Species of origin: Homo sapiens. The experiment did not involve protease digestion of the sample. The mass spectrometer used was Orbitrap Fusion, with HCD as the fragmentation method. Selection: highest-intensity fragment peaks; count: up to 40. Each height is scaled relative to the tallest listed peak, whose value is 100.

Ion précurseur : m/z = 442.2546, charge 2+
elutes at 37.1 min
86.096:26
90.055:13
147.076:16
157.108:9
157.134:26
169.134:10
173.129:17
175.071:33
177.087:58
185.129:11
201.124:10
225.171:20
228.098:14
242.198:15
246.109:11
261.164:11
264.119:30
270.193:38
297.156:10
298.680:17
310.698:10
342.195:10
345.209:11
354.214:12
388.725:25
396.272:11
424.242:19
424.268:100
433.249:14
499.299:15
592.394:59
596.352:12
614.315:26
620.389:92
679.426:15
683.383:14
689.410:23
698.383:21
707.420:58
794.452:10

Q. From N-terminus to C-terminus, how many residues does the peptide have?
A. 9 residues in total.

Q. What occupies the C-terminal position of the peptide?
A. Alanine [A].

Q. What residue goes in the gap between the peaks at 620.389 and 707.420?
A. The gap amounts to 87.031; the matching residue is serine (S) at residue mass 87.032.

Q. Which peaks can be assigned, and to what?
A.
90.055 y1
177.087 y2
264.119 y3
614.315 y7
270.193 b2
424.268 b4
261.164 b5++
620.389 b6
310.698 b6++
707.420 b7
354.214 b7++
794.452 b8
246.109 y3-H2O
689.410 b7-H2O
345.209 b7-H2O++
388.725 b8-H2O++
242.198 a2
396.272 a4
592.394 a6
679.426 a7
433.249 precursor-H2O++
147.076 int. SS-CO
175.071 int. SS
86.096 imm. L/I

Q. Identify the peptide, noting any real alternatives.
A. RLPGPVSSA, probability 99%

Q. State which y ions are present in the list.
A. y1, y2, y3 and y7.